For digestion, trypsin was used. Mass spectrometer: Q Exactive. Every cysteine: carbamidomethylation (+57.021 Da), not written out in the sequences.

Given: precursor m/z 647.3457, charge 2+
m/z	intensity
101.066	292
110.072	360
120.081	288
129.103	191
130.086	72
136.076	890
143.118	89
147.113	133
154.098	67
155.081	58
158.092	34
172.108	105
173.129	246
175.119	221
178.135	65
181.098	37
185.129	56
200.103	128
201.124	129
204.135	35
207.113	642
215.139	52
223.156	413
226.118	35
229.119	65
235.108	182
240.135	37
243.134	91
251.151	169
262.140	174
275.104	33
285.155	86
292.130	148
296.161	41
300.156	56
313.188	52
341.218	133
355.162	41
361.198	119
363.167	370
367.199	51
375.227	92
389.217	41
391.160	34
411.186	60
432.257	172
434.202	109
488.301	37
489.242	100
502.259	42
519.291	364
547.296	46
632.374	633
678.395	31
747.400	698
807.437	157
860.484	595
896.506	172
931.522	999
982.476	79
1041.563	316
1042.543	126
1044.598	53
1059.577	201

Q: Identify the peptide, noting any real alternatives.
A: AYQALDLSGLSR (secure, 99%)

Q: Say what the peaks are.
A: y1 = 175.119; y4 = 432.257; y5 = 519.291; y6 = 632.374; y7 = 747.400; y8 = 860.484; y9 = 931.522; y10 = 1059.577; b2 = 235.108; b3 = 363.167; b4 = 434.202; y1-NH3 = 158.092; y5-NH3 = 502.259; y10-H2O = 1041.563; a2 = 207.113; internal QA-CO = 172.108; internal LS-CO = 173.129; internal AL = 185.129; internal QA = 200.103; internal LS = 201.124; internal LD = 229.119; internal YQ = 292.130; internal ALD = 300.156; internal QAL = 313.188; imm Y = 136.076
Apparently also in the isolation window: HIQSVIEILDK, charge 2, m/z 647.87; its peaks: y1 = 147.113; b2 = 251.151; y2 = 262.140; y3 = 375.227; b6 = 678.395; b7 = 807.437; y9 = 1044.598